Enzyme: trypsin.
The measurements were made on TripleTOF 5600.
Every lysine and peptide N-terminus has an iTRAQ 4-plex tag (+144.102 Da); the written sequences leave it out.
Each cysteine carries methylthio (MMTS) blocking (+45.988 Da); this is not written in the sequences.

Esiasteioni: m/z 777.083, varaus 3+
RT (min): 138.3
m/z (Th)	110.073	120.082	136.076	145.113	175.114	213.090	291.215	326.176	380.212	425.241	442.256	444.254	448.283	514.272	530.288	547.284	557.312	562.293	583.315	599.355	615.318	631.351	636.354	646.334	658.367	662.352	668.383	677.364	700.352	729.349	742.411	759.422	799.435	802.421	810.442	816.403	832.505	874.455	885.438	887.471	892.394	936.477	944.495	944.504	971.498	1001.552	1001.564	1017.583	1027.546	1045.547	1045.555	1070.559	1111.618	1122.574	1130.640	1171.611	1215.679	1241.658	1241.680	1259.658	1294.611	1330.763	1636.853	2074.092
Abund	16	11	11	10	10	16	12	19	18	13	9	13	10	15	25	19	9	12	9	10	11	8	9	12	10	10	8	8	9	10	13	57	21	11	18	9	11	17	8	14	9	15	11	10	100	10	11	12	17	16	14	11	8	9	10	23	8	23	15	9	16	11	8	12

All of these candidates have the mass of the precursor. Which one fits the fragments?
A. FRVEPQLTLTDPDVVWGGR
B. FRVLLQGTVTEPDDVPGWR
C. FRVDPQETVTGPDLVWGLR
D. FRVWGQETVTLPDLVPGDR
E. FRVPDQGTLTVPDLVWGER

Chosen: E (FRVPDQGTLTVPDLVWGER). The number of matched b and y ions is 1 for A, 1 for B, 6 for C, 1 for D and 12 for E.

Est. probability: 0.99
Peaks accounted for: 120.08 is imm(F) | 380.21 is b5^2 | 425.24 is int VPDL | 444.25 is b6^2 | 448.28 is b2 | 514.27 is b8-H2O^2 | 646.33 is y5 | 742.41 is b5-NH3 | 759.42 is b5 | 874.46 is y7 | 887.47 is b6 | 944.50 is b7 | 971.50 is y8 | 1027.55 is b8-H2O | 1045.56 is b8 | 1070.56 is y9 | 1171.61 is y10 | 1241.68 is b10-H2O